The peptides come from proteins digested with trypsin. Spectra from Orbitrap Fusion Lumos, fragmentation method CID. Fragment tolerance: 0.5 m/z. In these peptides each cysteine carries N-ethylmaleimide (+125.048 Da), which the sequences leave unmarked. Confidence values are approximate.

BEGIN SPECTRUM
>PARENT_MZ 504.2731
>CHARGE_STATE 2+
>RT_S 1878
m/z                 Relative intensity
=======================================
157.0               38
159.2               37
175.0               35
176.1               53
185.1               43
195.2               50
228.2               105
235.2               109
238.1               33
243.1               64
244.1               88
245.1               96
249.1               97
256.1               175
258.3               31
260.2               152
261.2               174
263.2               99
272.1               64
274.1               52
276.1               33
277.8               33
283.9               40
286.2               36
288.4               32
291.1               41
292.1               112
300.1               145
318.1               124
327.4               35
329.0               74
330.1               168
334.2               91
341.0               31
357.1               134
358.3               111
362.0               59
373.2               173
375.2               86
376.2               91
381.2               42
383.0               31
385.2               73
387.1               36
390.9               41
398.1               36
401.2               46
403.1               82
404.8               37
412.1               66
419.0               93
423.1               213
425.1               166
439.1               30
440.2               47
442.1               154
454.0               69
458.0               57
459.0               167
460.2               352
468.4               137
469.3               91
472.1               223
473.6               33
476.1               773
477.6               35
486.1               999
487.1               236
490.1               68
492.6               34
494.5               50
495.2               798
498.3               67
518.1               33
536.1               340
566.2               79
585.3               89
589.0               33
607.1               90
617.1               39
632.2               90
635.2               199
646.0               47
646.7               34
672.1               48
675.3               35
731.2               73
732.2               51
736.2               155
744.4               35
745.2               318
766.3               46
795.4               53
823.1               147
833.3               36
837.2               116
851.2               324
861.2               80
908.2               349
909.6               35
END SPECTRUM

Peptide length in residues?
Peptide length = 9 residues.

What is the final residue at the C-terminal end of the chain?
It is lysine (K).

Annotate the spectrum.
495.2 = precursor-18(2+) | 908.2 = y8 | 536.1 = y4 | 851.2 = y7 | 472.1 = b5 | 423.1 = y3 | 635.2 = y5 | 373.2 = b4 | 736.2 = y6 | 318.1 = y5(2+) | 585.3 = b6 | 244.1 = a3 | 861.2 = b8 | 454.0 = b5-18 | 157.0 = b2 | 518.1 = y4-18

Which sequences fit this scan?
VGDTVIFEK
ID confidence: near certain